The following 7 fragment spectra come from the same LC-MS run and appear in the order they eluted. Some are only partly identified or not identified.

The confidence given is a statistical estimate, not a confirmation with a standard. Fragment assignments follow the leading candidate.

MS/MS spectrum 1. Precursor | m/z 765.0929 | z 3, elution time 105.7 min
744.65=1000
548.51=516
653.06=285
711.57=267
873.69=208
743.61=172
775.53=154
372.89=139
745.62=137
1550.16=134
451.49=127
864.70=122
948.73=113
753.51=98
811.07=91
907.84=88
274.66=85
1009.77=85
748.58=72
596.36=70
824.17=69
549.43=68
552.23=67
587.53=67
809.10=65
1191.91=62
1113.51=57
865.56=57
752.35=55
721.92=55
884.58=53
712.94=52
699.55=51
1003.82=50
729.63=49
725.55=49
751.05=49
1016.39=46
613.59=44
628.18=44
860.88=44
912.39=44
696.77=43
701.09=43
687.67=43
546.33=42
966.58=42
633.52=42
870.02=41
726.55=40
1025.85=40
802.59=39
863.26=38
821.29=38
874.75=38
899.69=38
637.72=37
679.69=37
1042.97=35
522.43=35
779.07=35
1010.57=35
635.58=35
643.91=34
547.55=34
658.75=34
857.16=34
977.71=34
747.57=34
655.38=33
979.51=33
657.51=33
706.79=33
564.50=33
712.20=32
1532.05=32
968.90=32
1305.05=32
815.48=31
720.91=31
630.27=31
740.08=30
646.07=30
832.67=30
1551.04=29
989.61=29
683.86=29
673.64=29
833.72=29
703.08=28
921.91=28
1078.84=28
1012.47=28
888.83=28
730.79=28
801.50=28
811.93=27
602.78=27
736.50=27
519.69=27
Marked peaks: 451.49 -> y_1 +K[TMTpro], 548.51 -> y_2 +P, 274.66 -> y_2²⁺, 744.65 -> y_4 +PV, 372.89 -> y_4²⁺, 989.61 -> y_7 +SSA, 1532.05 -> y_12, 546.33 -> b_5, 633.52 -> b_6 +S, 977.71 -> b_9 +ESQ, 653.06 -> b_12²⁺ +TLL, 1550.16 -> b_15 +SSA, 775.53 -> b_15²⁺, 873.69 -> b_17²⁺ +PV, 864.70 -> b_17-H2O²⁺, 549.43 -> y_2 iso1, 745.62 -> y_4 iso1, 1551.04 -> b_15 iso1
Candidate sequences:
* TSFPLSESQTLLSSAPVPK[TMTpro] | 0.99
Elemental formula: C97[13C]7H170N22[15N]2O33
Precursor error: +1.4 ppm
Bond coverage: 8 of 18
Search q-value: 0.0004
Precursor neutral mass: 2292.257 Da
Order not fixed by the main ion series: T1-L5, S8-Q9, T10-L12, S13-A15, P16-V17

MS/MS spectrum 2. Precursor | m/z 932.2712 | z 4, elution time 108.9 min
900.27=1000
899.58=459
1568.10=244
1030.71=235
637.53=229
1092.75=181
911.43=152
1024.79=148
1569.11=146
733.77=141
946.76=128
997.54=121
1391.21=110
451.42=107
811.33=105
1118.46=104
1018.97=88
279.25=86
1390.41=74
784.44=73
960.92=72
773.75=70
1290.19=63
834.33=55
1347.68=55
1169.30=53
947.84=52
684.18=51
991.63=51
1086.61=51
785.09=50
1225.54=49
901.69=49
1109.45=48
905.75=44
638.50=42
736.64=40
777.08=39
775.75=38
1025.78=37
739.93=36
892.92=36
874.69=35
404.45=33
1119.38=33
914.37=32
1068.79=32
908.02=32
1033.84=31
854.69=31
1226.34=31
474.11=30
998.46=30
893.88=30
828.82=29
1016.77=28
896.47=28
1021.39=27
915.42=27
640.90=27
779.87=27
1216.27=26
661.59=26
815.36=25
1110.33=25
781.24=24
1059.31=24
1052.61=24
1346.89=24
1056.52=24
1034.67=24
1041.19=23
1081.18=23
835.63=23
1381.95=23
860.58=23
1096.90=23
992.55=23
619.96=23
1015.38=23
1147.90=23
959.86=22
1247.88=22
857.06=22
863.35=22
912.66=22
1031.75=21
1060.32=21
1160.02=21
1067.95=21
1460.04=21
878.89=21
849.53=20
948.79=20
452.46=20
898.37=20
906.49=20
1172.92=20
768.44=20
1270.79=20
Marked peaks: 451.42 -> y_1 +K[TMTpro], 637.53 -> y_2 +W, 736.64 -> y_3 +V, 849.53 -> y_4 +L, 946.76 -> y_5 +P, 1033.84 -> y_6 +S, 1147.90 -> y_7 +N, 1460.04 -> y_24²⁺, 733.77 -> b_8²⁺, 911.43 -> b_12²⁺, 1118.46 -> b_16²⁺, 1169.30 -> b_17²⁺ +T, 1391.21 -> b_21²⁺, 1092.75 -> b_5-NH3, 452.46 -> y_1 iso1, 638.50 -> y_2 iso1, 947.84 -> y_5 iso1, 1034.67 -> y_6 iso1
Candidate sequences:
* [TMTpro]-K[TMTpro]ADVSEQVSN[Deamidated]GPVESVTLENSPLVWK[TMTpro] | 0.80
* [TMTpro]-K[TMTpro]ADVSEQ[Deamidated]VSNGPVESVTLENSPLVWK[TMTpro] | 0.05
* none of these | 0.15
Organism: Homo sapiens
Precursor neutral mass: 3725.056 Da

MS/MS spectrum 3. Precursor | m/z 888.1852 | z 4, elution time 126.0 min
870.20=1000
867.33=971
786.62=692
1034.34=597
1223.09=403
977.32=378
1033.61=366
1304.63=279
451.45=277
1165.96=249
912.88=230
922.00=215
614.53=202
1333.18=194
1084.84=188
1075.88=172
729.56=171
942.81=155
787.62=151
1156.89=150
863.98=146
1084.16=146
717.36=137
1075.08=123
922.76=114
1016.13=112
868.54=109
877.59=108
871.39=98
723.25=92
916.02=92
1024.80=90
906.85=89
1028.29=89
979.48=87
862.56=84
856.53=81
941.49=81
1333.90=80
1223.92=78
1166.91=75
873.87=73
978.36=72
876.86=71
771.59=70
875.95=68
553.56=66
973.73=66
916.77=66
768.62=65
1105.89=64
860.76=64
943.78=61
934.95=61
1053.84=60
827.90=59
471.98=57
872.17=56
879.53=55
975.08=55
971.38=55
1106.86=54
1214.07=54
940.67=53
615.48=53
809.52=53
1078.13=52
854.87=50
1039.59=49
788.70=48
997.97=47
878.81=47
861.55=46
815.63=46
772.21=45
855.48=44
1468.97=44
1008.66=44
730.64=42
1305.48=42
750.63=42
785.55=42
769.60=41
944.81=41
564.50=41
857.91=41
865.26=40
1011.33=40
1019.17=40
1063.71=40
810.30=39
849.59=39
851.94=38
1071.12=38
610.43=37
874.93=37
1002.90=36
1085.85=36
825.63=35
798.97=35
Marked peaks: no ion series assigned
Candidate sequences: no reliable match
Precursor neutral mass: 3548.712 Da

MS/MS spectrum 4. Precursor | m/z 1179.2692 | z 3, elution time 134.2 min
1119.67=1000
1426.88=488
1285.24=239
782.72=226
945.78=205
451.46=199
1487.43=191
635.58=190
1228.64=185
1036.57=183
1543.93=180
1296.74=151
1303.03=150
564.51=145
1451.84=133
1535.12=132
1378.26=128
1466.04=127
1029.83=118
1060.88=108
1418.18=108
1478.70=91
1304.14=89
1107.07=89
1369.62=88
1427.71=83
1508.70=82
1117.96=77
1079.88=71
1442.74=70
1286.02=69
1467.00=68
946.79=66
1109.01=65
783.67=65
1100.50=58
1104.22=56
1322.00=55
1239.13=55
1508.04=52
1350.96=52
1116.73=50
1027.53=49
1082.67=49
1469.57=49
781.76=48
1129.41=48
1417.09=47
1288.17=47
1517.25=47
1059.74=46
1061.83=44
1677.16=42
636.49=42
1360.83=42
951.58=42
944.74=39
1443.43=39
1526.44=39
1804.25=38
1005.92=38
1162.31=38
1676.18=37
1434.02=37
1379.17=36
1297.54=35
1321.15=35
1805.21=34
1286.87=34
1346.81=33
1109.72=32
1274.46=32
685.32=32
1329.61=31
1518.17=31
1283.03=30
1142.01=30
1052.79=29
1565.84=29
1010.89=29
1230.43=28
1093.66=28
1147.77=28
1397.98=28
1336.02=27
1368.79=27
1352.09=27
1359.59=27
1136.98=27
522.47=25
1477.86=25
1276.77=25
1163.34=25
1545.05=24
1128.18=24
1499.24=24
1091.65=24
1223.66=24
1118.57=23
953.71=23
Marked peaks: 451.46 -> y_1 +K[TMTpro], 564.51 -> y_2 +I, 635.58 -> y_3 +A, 782.72 -> y_4 +F, 945.78 -> y_5 +Y, 1060.88 -> y_6 +D, 1303.03 -> y_8 +QN, 1228.64 -> y_18²⁺, 1508.04 -> y_23²⁺, 522.47 -> b_4, 685.32 -> b_5 +Y, 1350.96 -> b_11, 1466.04 -> b_12 +D, 1676.18 -> b_14 +PL, 1804.25 -> b_15 +Q, 1010.89 -> b_17²⁺ +TD, 1117.96 -> b_19²⁺ +TL, 1397.98 -> y_9-H2O, 636.49 -> y_3 iso1, 783.67 -> y_4 iso1, 946.79 -> y_5 iso1, 1061.83 -> y_6 iso1, 1304.14 -> y_8 iso1, 1352.09 -> b_11 iso1, 1467.00 -> b_12 iso1, 1677.16 -> b_14 iso1, 1805.21 -> b_15 iso1
Candidate sequences:
* YENDYPSVILRDPLQTDTLQNDYFAIK[TMTpro] | 0.98
Elemental formula: C154[13C]7H244N36[15N]2O51
Precursor error: +0.4 ppm
Bond coverage: 15 of 26
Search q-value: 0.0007
Organism: Homo sapiens
Precursor neutral mass: 3534.786 Da
Order not fixed by the main ion series: Y1-D4, P6-I9, L10-R11, P13-L14, T16-D17, T18-L19, Q20-N21

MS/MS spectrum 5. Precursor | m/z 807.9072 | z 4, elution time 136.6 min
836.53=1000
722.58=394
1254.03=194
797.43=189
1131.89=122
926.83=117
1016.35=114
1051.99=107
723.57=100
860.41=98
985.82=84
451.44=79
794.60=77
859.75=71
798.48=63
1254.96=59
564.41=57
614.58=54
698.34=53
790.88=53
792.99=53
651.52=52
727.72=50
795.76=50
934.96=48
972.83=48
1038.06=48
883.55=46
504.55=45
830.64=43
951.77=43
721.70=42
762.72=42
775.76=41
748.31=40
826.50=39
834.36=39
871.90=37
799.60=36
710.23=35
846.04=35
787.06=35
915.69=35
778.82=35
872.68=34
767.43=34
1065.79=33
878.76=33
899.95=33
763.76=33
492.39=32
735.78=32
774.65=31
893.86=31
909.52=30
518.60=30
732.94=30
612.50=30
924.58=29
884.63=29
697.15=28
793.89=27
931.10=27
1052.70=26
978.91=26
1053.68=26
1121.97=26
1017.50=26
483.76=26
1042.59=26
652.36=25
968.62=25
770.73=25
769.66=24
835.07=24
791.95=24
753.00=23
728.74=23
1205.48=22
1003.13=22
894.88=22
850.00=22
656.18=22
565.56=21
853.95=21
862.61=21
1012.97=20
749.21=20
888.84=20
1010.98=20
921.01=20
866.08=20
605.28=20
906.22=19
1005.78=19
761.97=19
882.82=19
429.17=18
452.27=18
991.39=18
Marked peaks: 1016.35 -> y_17²⁺, 1051.99 -> y_18²⁺ +A, 1131.89 -> y_19²⁺ +C[Carbamidomethyl], 1254.03 -> y_21²⁺ +PF, 836.53 -> y_21³⁺, 651.52 -> b_3 +[TMTpro]-QAF, 722.58 -> b_4 +A, 926.83 -> y_24-H2O³⁺ or y_24-NH3³⁺, 652.36 -> b_3 iso1, 723.57 -> b_4 iso1
Candidate sequences:
* [TMTpro]-QAFAPFC[Carbamidomethyl]AEDYTESLLQLHDAEIVR via the M+1 peak | 0.55
* none of these | 0.45
Precursor neutral mass: 3227.600 Da (M+1 peak)

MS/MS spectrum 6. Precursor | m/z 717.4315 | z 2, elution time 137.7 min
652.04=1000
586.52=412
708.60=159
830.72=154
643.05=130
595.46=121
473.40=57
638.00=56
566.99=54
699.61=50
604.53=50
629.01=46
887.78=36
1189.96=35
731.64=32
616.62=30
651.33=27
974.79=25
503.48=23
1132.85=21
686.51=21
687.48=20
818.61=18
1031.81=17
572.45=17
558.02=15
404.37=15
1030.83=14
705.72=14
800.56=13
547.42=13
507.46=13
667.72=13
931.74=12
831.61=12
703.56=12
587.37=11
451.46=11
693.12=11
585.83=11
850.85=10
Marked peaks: 604.53 -> y_7, 503.48 -> b_2 +[TMTpro]-VV, 616.62 -> b_3 +L, 731.64 -> b_4 +D, 830.72 -> b_5 +V, 887.78 -> b_6 +G, 974.79 -> b_7 +S, 1031.81 -> b_8 +G, 1132.85 -> b_9 +T, 1189.96 -> b_10 +G, 586.52 -> y_7-H2O, 708.60 -> prec-H2O²⁺, 587.37 -> y_7-H2O iso1, 831.61 -> b_5 iso1
Candidate sequences:
* [TMTpro]-VVLDVGSGTGIL | 0.99
Elemental formula: C58[13C]7H113N13[15N]2O20
Precursor error: +1.6 ppm
Bond coverage: 9 of 11
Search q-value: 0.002
Precursor neutral mass: 1432.848 Da
Order not fixed by the main ion series: V1-V2

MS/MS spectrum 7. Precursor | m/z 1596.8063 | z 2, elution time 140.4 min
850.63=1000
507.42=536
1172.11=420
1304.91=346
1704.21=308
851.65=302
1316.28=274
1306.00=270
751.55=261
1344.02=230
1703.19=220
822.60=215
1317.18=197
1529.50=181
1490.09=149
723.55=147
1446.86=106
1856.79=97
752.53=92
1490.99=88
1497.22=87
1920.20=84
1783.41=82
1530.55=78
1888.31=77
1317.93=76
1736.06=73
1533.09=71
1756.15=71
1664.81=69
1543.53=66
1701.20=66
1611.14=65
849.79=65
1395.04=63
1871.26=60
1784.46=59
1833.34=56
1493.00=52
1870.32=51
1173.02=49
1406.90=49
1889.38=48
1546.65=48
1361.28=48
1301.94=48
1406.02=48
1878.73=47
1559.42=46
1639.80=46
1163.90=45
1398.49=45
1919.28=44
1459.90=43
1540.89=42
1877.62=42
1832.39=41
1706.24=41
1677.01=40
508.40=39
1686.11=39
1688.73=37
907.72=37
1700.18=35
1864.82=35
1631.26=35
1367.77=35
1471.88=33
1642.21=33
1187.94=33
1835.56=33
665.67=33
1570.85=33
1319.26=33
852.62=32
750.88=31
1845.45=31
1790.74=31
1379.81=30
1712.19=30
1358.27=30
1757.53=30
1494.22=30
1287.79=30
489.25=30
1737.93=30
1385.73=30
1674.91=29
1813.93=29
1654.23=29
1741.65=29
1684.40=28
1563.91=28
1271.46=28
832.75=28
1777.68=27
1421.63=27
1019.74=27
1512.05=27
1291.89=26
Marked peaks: 665.67 -> y_6, 907.72 -> y_8 +EL, 1304.91 -> y_11 +PWN, 1406.02 -> y_12 +T, 1493.00 -> y_13 +S, 1703.19 -> y_15 +PL, 1919.28 -> y_17 +SE, 507.42 -> b_2 +[TMTpro]-SD, 751.55 -> b_4 +PF, 850.63 -> b_5 +V, 1490.09 -> b_12, 1700.18 -> b_14 +PL, 1888.31 -> b_16 +ST, 1287.79 -> y_11-NH3, 1686.11 -> y_15-NH3, 832.75 -> b_5-H2O, 1471.88 -> b_12-H2O, 1870.32 -> b_16-H2O, 723.55 -> a_4, 822.60 -> a_5, 508.40 -> b_2 iso1, 752.53 -> b_4 iso1, 851.65 -> b_5 iso1, 1306.00 -> y_11 iso1, 1406.90 -> y_12 iso1, 1490.99 -> b_12 iso1, 1871.26 -> b_16-H2O iso1, 1889.38 -> b_16 iso1
Candidate sequences:
* [TMTpro]-SDPFVPPAASSEPLSTPWNELNYVGGR via the M+1 peak | 0.85
* none of these | 0.15
Elemental formula: C138[13C]7H216N34[15N]2O45
Bond coverage: 10 of 26
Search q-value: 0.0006
Organism: Homo sapiens
Precursor neutral mass: 3191.598 Da (M+1 peak)
Order not fixed by the main ion series: S1-D2, P3-F4, P6-S10, S11-E12, P13-L14, P17-N19, E20-L21, N22-R27

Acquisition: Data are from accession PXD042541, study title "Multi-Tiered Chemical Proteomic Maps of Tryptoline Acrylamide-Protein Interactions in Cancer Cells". Sample: Homo sapiens. Sample conditions: strain: Ramos; material: cells. Digestion of the proteins employed trypsin. MS2 fragmentation method: CID. MS2 resolution: low (0.5 m/z tolerance).